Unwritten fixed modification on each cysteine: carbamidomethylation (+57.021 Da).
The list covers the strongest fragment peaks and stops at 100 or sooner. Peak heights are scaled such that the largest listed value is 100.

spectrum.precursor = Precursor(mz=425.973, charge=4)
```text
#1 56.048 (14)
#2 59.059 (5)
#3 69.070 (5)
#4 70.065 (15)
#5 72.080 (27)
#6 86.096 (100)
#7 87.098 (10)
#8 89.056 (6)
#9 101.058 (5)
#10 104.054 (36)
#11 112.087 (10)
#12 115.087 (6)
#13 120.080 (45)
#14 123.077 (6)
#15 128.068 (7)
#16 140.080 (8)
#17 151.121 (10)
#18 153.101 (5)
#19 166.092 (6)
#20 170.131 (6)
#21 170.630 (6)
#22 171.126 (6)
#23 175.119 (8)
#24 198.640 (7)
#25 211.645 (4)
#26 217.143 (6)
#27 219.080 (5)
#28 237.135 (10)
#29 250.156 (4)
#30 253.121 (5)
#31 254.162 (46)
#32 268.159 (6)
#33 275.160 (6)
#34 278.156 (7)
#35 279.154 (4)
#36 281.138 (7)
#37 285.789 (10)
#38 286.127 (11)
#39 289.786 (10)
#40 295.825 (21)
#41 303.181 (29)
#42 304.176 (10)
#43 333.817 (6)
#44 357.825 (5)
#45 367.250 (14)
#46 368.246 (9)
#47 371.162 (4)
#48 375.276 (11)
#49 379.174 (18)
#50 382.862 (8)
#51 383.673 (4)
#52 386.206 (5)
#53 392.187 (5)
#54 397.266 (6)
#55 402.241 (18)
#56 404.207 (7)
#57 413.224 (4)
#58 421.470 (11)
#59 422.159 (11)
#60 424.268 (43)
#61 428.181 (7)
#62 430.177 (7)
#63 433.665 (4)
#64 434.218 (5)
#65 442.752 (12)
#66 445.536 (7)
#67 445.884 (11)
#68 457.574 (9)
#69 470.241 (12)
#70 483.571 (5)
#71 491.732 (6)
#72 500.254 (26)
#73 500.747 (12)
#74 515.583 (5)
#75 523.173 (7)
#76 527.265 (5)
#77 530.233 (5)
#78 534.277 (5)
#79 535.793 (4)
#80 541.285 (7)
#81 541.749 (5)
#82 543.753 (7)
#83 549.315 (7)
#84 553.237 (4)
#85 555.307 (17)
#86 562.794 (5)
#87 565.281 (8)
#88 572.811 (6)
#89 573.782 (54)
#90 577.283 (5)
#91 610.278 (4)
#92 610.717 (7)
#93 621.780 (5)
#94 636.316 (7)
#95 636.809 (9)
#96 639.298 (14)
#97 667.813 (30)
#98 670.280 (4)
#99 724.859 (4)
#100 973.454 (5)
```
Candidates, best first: {"RPIGMFDILAFVQR and a calcium ion in place of two protons (+37.947 Da), position not fixed by the fragments": "90%"}
Protein's organism: Haloferax mediterranei
Marked peaks:
mz,ion
175.119,y1
303.181,y2
402.241,y3
549.315,y4
275.160,y4²⁺
500.254,y8²⁺
573.782,y9²⁺
639.298,y10²⁺
667.813,y11²⁺
254.162,b2
367.250,b3
424.268,b4
555.307,b5
278.156,b5²⁺
428.181,b7²⁺
491.732,y8-NH3²⁺
565.281,y9-NH3²⁺
237.135,b2-NH3
421.470,parent-H2O⁴⁺
70.065,imm(P)
72.080,imm(V)
86.096,imm(L/I)
104.054,imm(M)
112.087,imm(R-NH3)
120.080,imm(F)
87.098,imm(L/I) isotope

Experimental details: Organism of origin: Haloferax mediterranei ATCC 33500. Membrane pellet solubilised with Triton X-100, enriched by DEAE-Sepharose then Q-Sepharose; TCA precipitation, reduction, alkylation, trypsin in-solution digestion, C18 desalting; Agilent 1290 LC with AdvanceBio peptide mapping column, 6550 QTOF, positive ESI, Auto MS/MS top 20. Sample details: strain: R-4 (ATCC 33500); material: membrane fraction (detergent micelles); genotype: wild type; treatment: anaerobic with 50 mM nitrate (denitrifying); time: 6 days anaerobic incubation; medium: 20% salt water with 0.5% yeast extract; extract: Triton X-100 solubilised membrane proteins; method: reversed-phase peptide LC, positive ESI QTOF, Auto MS/MS. Proteins were digested with trypsin. Method used for fragmentation: CID.